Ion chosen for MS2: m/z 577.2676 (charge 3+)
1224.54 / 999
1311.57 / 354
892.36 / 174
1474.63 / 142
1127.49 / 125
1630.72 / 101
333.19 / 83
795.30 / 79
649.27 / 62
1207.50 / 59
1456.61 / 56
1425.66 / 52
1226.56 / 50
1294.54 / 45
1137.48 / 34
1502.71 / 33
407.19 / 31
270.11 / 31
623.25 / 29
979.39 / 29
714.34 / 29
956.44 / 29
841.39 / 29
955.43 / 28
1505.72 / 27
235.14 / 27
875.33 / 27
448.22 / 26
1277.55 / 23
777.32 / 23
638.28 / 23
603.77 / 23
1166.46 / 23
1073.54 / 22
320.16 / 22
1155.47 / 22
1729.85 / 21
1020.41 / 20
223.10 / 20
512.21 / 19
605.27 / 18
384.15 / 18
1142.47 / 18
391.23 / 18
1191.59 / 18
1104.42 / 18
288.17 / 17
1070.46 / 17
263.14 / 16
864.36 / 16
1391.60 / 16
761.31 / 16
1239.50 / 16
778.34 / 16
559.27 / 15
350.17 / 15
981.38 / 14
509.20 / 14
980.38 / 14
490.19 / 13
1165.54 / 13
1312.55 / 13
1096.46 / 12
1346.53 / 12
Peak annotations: 333.19 y2 | 448.22 y3 | 841.39 y6 | 955.43 y7 | 1070.46 y8 | 1127.49 y9 | 1224.54 y10 | 1311.57 y11 | 1474.63 y12 | 1630.72 y14 | 1207.50 y10-NH3 | 603.77 y10-H2O 2+ | 1294.54 y11-NH3 | 1456.61 y12-H2O | 778.34 y13-H2O 2+ | 1137.48 b11-NH3 | 235.14 int VY-CO | 263.14 int VY | 320.16 int GVY | 350.17 int VYS | 384.15 int PGDN | 407.19 int GVYS | 512.21 int PGDNQ | 956.44 y7 isotope
Possible identities:
1. VGVYSPGDNQHQDWK 0.99
Chemical formula: C76H108N22O25; Monoisotopic mass: 1728.7856 Da; Error: -2.7 ppm; Explained intensity: 68%; Bonds covered: 10 of 14; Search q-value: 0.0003; Measured neutral mass: 1728.781 Da; Residues the ladder does not order: G2-V3, Q10-Q12, W14-K15

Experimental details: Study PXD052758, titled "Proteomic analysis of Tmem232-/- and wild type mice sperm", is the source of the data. This one is from Mus musculus. Sample conditions: material: sperm from caudal epididymis; time: 8 weeks old; multiplexed genotypes: Tmem232 knockout and wild type. The protease used was trypsin. Data acquired on timsTOF Pro. Multiply charged fragments may be listed at their singly charged m/z, since the data were charge-deconvoluted.